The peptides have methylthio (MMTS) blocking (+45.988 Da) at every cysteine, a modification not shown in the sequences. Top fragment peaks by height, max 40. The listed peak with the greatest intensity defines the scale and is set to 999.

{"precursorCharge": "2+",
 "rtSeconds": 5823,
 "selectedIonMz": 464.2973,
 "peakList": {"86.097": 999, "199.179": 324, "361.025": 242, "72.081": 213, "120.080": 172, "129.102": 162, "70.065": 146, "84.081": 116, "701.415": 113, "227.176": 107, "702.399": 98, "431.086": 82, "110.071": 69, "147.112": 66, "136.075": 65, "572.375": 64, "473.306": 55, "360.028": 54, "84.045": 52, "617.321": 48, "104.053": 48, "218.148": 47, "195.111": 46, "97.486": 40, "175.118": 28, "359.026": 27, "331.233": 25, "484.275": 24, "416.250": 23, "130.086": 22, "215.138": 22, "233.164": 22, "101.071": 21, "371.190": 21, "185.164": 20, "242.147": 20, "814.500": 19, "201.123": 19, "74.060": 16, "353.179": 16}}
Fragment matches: 72.081 imm. V, 84.045 imm. E-H2O, 84.081 imm. K-NH3, 86.097 imm. L/I, 129.102 y1-H2O, 130.086 y1-NH3, 147.112 y1, 199.179 a2, 201.123 y2-NH3, 218.148 y2, 227.176 b2, 242.147 int. VAA, 331.233 y3, 371.190 int. EVAA, 473.306 y5, 572.375 y6, 701.415 y7, 814.500 y8
Call: LLEVAALAK
Probability correct: 0.99
Competing matches: none close
Mods: none
Bond coverage: 7 of 8
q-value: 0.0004
Source protein: Protein CSF1 (CSF1, Q12150)
Protein's organism: Saccharomyces cerevisiae
Residues the ladder does not order: none

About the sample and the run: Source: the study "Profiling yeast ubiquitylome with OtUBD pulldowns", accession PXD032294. Species: Saccharomyces cerevisiae. Sample details: material: whole cell lysate, affinity pulldown eluate; medium: YPD; time: mid-exponential phase. Digestion was done with trypsin. The mass spectrometer used for acquisition was Q Exactive.